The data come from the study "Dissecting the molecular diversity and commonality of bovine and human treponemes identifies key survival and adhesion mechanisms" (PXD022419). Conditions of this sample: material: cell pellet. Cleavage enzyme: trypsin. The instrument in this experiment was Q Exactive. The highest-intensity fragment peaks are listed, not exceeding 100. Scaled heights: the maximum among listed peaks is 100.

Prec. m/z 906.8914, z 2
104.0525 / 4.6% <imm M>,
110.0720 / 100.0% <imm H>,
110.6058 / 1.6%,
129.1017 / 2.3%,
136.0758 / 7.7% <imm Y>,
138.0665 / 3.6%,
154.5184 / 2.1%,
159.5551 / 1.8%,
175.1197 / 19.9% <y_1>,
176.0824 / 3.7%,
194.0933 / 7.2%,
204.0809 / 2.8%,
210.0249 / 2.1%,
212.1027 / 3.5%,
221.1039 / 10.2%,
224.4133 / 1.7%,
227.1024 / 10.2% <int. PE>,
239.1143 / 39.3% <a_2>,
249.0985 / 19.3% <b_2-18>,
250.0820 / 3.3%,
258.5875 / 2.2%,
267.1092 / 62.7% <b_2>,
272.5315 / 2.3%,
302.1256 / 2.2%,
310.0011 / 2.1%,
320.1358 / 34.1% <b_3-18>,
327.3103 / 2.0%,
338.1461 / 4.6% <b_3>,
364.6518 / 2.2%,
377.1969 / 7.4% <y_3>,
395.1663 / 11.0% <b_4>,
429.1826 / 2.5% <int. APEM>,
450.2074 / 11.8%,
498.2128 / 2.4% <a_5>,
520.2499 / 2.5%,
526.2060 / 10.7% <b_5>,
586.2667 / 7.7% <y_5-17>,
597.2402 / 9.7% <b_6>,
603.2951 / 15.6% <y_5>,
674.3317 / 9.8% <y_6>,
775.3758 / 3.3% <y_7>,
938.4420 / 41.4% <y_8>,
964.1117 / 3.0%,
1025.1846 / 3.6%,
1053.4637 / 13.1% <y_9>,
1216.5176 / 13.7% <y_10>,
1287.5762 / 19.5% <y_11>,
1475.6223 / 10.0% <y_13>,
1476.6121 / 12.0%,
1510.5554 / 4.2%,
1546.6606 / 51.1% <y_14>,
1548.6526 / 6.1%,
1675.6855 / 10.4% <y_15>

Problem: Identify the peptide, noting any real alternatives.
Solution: HEAGMAYDYTAPEMAR
Probability: 0.99
Close rivals: nothing close

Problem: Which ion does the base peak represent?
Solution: Peak at m/z 110.0720, assigned imm H: the immonium ion of histidine.

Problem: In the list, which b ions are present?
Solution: b2, b3, b4, b5 and b6.